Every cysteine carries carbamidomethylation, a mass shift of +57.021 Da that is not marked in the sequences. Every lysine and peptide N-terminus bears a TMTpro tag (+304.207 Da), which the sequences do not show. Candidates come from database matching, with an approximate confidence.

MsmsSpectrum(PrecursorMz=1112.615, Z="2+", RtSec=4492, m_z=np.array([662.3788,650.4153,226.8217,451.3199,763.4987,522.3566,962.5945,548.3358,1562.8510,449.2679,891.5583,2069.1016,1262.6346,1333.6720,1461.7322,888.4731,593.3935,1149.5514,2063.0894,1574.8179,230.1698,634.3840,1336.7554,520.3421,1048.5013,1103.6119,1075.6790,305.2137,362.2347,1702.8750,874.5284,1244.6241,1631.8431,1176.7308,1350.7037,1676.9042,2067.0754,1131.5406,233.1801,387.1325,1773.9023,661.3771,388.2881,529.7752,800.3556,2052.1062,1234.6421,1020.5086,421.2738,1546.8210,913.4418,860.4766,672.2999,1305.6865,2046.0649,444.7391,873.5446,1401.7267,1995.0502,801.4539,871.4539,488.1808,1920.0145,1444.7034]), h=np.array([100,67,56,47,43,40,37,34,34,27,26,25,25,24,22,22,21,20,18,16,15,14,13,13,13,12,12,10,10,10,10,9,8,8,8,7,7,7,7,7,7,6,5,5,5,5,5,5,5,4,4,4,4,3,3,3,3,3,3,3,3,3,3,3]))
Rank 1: GSVNPECTLAQLGAAK
Confidence: 99%
Mods: only the fixed ones | Molecular formula: C83[13C]14H164N22[15N]4O30S | Calculated monoisotopic mass: 2223.2178 Da | Bonds covered: 14 of 15 | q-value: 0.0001 | Observed mass: 2223.215 Da | Order not fixed by the main ion series: P5-E6
Annotated peaks:
ion	m/z
b4	662.3788
y4	650.4153
y1	451.3199
y5	763.4987
y2	522.3566
y7	962.5945
b3	548.3358
y12	1562.8510
b2	449.2679
y6	891.5583
b9	1262.6346
b10	1333.6720
b11	1461.7322
b6	888.4731
y3	593.3935
b8	1149.5514
b12	1574.8179
a4	634.3840
y10	1336.7554
a3	520.3421
b7	1048.5013
prec-H2O(2+)	1103.6119
y8	1075.6790
whole tag	305.2137
b1	362.2347
b14	1702.8750
y6-NH3	874.5284
b9-H2O	1244.6241
b13	1631.8431
y9	1176.7308
y13	1676.9042
b8-H2O	1131.5406
int(PEC)	387.1325
b15	1773.9023
a9	1234.6421
a7	1020.5086
a2	421.2738
a12	1546.8210
a6	860.4766
int(PECTLA)	672.2999
a10	1305.6865
b6-NH3	871.4539
int(PECT)	488.1808
b11-NH3	1444.7034

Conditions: Peptides were produced with trypsin as the protease. Acquired on Orbitrap Fusion Lumos.